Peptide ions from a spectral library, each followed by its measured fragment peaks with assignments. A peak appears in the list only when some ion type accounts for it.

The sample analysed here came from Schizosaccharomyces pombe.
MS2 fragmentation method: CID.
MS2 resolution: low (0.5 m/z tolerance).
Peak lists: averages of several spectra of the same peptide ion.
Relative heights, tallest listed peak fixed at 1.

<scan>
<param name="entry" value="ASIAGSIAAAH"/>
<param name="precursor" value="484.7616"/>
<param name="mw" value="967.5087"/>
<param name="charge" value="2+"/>
<mass>156.10 227.20 254.10 272.10 298.20 315.20 325.20 343.20 369.20 382.20 400.30 405.80 449.30 469.30 470.20 475.70 569.30 570.20 582.30 583.30 600.30 608.30 626.30 627.30 653.30 671.40 679.40 680.40 697.40 698.30 742.40 795.40 810.40</mass>
<int>0.045 0.043 0.161 0.114 0.227 0.070 0.039 0.309 0.279 0.052 0.039 0.262 0.035 0.055 0.021 0.638 0.170 0.018 0.154 0.015 0.095 0.070 1.000 0.084 0.138 0.099 0.064 0.016 0.536 0.039 0.024 0.021 0.078</int>
<ion>"y1" "y2" "b3-H2O" "b3" "y3" "a4" "b4-H2O" "b4" "y4" "b5-H2O" "b5" "y9++" "y10++" "b6-H2O" "b6-H2O isotope" "precursor-H2O++" "y6" "y6 isotope" "b7-H2O" "b7-H2O isotope" "b7" "y7-H2O" "y7" "y7 isotope" "b8-H2O" "b8" "y8-H2O" "y8-H2O isotope" "y8" "y8 isotope" "b9" "b10-H2O" "y9"</ion>
</scan>
Chance of being right: 99%

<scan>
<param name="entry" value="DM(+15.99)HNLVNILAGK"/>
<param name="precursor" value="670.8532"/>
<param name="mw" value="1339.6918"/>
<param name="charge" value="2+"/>
<mass>275.20 388.30 514.20 540.00 613.50 615.40 616.60 627.30 662.10 714.40 715.50 726.40 827.50 828.60 941.50 942.60 953.50 1066.50 1067.60 1078.60 1079.60 1137.50 1138.50</mass>
<int>0.116 0.111 0.078 0.986 1.000 0.263 0.076 0.221 0.745 0.308 0.076 0.121 0.264 0.084 0.392 0.129 0.127 0.129 0.056 0.150 0.085 0.142 0.060</int>
<ion>"y3" "y4" "b4" "y10++" "y11++" "y6" "y6 isotope" "b5" "precursor-H2O++" "y7" "y7 isotope" "b6" "y8" "y8 isotope" "y9" "y9 isotope" "b8" "b9" "b9 isotope" "y10" "y10 isotope" "b10" "b10 isotope"</ion>
</scan>
Chance of being right: 99%

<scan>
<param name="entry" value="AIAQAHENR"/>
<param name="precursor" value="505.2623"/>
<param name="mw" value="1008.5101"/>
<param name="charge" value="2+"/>
<mass>157.10 175.30 185.20 256.20 272.10 289.20 367.30 384.40 413.30 418.30 455.20 470.00 496.00 555.20 592.40 626.40 627.30 721.30 722.30 754.30 755.40 825.30 835.50</mass>
<int>0.083 0.048 0.074 0.065 0.076 0.248 0.042 0.047 1.000 0.182 0.091 0.107 0.699 0.496 0.134 0.467 0.100 0.258 0.080 0.142 0.062 0.418 0.047</int>
<ion>"a2 or y1-H2O" "y1" "b2" "b3" "y2-NH3" "y2" "b4-NH3" "b4" "y7++" "y3" "b5" "y8++" "precursor-H2O++" "y4" "b6" "y5" "y5 isotope" "b7" "b7 isotope" "y6" "y6 isotope" "y7" "b8"</ion>
</scan>
Chance of being right: 99%

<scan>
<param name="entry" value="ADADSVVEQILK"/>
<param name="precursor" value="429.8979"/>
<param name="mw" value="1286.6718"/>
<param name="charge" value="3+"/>
<mass>147.20 258.30 260.50 271.30 280.30 315.90 329.70 365.50 385.30 394.30 460.30 514.90 541.30 542.60 551.30 559.20 560.30 571.40 612.50 630.50 631.60 640.40 658.50 729.60 730.60 915.60 1028.50 1029.70</mass>
<int>0.078 0.052 0.115 0.132 0.153 0.106 0.182 0.816 0.066 0.152 0.278 0.274 0.331 0.204 0.154 0.868 0.175 1.000 0.072 0.968 0.295 0.058 0.112 0.602 0.211 0.118 0.231 0.100</int>
<ion>"y1" "b3" "y2" "b6-H2O++" "b6++" "y5++" "b7++" "y6++" "b8-H2O++" "b8++" "b5" "b10++" "b6-H2O" "y10-H2O++" "y10++" "b6" "b6 isotope" "b11++" "y5-H2O" "y5" "y5 isotope" "b7-H2O" "b7" "y6" "y6 isotope" "y8 or b9" "b10" "b10 isotope"</ion>
</scan>
Chance of being right: 99%

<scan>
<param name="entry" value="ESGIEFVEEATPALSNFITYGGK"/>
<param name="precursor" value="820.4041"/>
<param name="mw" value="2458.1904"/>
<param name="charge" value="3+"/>
<mass>369.20 424.30 525.30 596.90 634.50 638.40 645.30 681.00 685.00 737.40 744.30 762.40 780.80 784.70 785.30 849.50 899.30 911.60 968.20 972.40 986.50 987.50 1018.40 1036.90 1073.40 1091.40 1092.50 1099.60 1128.40 1192.40 1193.50 1267.60 1268.60 1360.60</mass>
<int>0.138 0.223 0.366 0.188 1.000 0.305 0.140 0.173 0.245 0.231 0.185 0.189 0.181 0.237 0.504 0.210 0.365 0.516 0.387 0.283 0.517 0.187 0.242 0.259 0.140 0.818 0.167 0.162 0.152 0.595 0.183 0.400 0.158 0.140</int>
<ion>"b4-H2O" "y4" "y5" "b11++" "y12++" "y6" "b12++ or b6-H2O" "b13++" "y13++" "b14++" "b7-H2O" "b7" "b15++" "y15++" "y7" "y16++" "y8" "b17++" "b18++" "y18++" "y9" "y9 isotope" "b19++" "y19++" "b10-H2O" "b10" "b10 isotope" "y10" "b21++" "b11" "b11 isotope" "y12" "y12 isotope" "b13"</ion>
</scan>
Chance of being right: 99%